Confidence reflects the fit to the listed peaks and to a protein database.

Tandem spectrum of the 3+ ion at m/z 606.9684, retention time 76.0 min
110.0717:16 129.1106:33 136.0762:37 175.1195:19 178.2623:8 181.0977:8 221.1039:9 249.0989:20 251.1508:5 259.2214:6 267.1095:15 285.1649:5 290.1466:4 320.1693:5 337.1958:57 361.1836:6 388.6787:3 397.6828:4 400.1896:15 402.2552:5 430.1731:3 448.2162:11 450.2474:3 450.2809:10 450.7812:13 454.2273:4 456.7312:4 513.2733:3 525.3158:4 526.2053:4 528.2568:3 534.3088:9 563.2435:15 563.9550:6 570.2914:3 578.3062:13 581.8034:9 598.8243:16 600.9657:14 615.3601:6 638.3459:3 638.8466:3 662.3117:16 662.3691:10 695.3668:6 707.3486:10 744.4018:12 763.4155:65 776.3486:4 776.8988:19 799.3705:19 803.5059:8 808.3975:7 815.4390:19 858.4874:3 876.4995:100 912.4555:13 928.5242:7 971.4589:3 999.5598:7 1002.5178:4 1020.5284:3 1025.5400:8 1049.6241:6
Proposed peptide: EHYNLHLLHVDASDR, 99%
Theoretical neutral mass: 1817.8809 Da; Precursor error: +1.4 ppm; Share of listed intensity explained: 39%; Bonds covered: 13 of 14; Species: Rhizobium etli; Precursor neutral mass: 1817.883 Da; Residues the ladder does not order: A12-S13
Assigned peaks: {"110.0717": "immonium H", "136.0762": "immonium Y", "175.1195": "y1", "249.0989": "b2-H2O", "267.1095": "b2", "290.1466": "y2", "388.6787": "b6-H2O++", "397.6828": "b6++", "400.1896": "y7++", "430.1731": "b3", "448.2162": "y4", "454.2273": "b7++", "456.7312": "y8++", "513.2733": "y9++", "526.2053": "b4-H2O", "528.2568": "int HYNL", "563.2435": "y5", "563.9550": "y14+++", "570.2914": "b9-H2O++", "581.8034": "y10++", "600.9657": "precursor-H2O+++", "638.3459": "y11++", "638.8466": "y11++ M+1", "662.3117": "y6", "695.3668": "y12++", "776.3486": "b6-H2O", "776.8988": "y13++", "799.3705": "y7", "912.4555": "y8", "1002.5178": "b8-H2O", "1020.5284": "b8", "1025.5400": "y9"}

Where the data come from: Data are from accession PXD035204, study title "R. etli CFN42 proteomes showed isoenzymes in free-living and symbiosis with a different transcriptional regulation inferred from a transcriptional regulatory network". The material is from Rhizobium etli CFN 42. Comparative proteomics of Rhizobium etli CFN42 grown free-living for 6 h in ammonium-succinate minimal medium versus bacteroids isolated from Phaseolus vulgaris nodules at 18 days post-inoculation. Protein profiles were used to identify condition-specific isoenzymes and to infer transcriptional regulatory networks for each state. Sample details: strain: CFN42; material: free-living cells; setting: free-living culture; time: 6 h growth; medium: minimal medium with ammonium chloride and succinate. Protease: trypsin. The spectra come from LTQ, and fragmentation was by HCD.